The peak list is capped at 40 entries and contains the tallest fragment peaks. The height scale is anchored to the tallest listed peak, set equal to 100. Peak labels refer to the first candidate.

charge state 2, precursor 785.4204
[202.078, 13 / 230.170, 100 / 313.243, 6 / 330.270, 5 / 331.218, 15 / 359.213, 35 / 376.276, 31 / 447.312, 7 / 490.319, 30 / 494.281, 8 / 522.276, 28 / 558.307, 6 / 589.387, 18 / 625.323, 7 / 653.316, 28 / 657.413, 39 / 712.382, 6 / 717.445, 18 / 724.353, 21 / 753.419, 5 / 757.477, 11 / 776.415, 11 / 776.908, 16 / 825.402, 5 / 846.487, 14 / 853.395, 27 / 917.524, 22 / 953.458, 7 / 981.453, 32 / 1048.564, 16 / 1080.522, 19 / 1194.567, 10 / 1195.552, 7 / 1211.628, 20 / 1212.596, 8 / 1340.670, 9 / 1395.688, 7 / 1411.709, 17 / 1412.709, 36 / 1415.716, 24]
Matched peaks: 376.28 y1+ +K[TMT6plex] | 490.32 y2+ +N | 589.39 y3+ +V | 717.45 y4+ +Q | 846.49 y5+ +E | 917.52 y6+ +A | 1048.56 y7+ +M | 1211.63 y8+ +Y | 359.21 b1+ +[TMT6plex]-E | 522.28 b2+ +Y | 653.32 b3+ +M | 724.35 b4+ +A | 853.40 b5+ +E | 981.45 b6+ +Q | 1080.52 b7+ +V | 1194.57 b8+ +N | 331.22 a1+ | 494.28 a2+ | 625.32 a3+ | 825.40 a5+ | 953.46 a6+ | 776.42 precursor-H2O++ | 776.91 precursor-NH3++ | 230.17 whole tag
Rank 1: [TMT6plex]-EYMAEQVNK[TMT6plex] [almost certain]
Modifications: a TMT 6/10/11-plex tag on the N-terminus and a TMT 6/10/11-plex tag on K9
Elemental formula: C63[13C]8H114N14[15N]2O21S
Calculated mass: 1568.8274 Da
Error: -0.7 ppm
Intensity explained: 73%
Backbone bonds with an ion: 8 of 8

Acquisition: Sample source (organism): Chryseobacterium sp. P567. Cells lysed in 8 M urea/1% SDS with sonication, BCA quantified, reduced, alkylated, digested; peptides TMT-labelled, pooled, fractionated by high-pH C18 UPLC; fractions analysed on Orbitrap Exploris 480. Protein cleavage by trypsin. Tandem mass spectra were obtained on Orbitrap Exploris 480 by means of HCD fragmentation.